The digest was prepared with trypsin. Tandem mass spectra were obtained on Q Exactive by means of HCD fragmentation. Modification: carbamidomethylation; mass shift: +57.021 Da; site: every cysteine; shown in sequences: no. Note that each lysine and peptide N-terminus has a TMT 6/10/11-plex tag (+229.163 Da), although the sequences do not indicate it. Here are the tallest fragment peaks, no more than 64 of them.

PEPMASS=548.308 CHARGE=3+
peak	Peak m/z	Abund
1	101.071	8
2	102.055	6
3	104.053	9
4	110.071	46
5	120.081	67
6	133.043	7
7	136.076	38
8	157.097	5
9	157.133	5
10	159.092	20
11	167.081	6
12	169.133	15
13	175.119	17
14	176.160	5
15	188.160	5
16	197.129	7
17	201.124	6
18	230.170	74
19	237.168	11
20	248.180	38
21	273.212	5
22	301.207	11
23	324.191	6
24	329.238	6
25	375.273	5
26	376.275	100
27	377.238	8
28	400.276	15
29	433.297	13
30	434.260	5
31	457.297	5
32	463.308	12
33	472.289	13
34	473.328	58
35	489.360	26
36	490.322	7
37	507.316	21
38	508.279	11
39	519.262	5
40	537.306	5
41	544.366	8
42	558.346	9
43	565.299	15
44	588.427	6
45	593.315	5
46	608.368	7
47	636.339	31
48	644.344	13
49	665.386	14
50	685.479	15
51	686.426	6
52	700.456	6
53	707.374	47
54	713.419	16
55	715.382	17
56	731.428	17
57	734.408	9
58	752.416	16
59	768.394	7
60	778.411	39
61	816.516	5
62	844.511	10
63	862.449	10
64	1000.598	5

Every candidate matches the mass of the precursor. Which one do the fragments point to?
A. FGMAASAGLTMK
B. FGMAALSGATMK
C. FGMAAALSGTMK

Option C: FGMAAALSGTMK.

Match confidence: near certain
Ions assigned: 104.053 = imm. M, 120.081 = imm. F, 230.170 = cleaved tag, 324.191 = y4-H2O 2+, 376.275 = y1, 377.238 = b1, 434.260 = b2, 507.316 = y2, 537.306 = a3, 565.299 = b3, 608.368 = y3, 636.339 = b4, 665.386 = y4, 707.374 = b5, 734.408 = y5-H2O, 752.416 = y5, 778.411 = b6